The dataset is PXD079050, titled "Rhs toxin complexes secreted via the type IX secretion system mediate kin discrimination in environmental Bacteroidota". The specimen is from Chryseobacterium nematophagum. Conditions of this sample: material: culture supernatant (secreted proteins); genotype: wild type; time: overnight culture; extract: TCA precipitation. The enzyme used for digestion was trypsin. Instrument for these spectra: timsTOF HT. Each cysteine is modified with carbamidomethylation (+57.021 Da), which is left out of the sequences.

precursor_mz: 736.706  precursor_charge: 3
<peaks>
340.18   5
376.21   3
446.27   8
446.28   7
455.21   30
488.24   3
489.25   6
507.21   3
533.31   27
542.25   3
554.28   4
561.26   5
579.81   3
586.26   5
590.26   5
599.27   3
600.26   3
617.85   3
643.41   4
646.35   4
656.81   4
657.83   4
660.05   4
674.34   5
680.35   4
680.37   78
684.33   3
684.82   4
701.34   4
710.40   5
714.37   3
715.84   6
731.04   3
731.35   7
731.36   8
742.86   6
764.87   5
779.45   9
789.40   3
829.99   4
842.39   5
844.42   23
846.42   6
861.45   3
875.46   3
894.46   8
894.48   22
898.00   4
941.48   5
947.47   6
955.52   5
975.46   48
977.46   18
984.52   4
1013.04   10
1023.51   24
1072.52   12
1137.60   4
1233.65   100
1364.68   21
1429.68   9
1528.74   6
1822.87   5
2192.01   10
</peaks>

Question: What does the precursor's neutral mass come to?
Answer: Multiplying (m/z − 1.00728) by 3 gives a neutral mass of 2207.096 Da.

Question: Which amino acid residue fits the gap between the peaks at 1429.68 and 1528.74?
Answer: The distance between the peaks is 99.06, which fits the residue mass of valine (V), 99.07.

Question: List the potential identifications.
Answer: {"DQDKPFLMPIEDVFSITGR": 0.99}

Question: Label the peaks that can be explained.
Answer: 446.27 is y4, 455.21 is int PIED, 488.24 is b8²⁺, 489.25 is int PFLM, 533.31 is y5, 657.83 is b11²⁺, 674.34 is y12-NH3²⁺, 680.37 is y6, 731.35 is b6, 764.87 is b13²⁺, 779.45 is y7, 844.42 is b7, 861.45 is y15²⁺, 894.46 is y8, 947.47 is a8, 975.46 is b8, 1023.51 is y9, 1072.52 is b9, 1233.65 is y11, 1364.68 is y12, 1429.68 is b12, 1528.74 is b13

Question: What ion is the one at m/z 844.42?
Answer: Ion: b7. m/z: 844.42. Corresponds to the first 7 residues (DQDKPFL), charge 1+.

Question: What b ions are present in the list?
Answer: b6, b7, b8, b9, b11, b12 and b13.

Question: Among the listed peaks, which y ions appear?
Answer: y4, y5, y6, y7, y8, y9, y11, y12 and y15.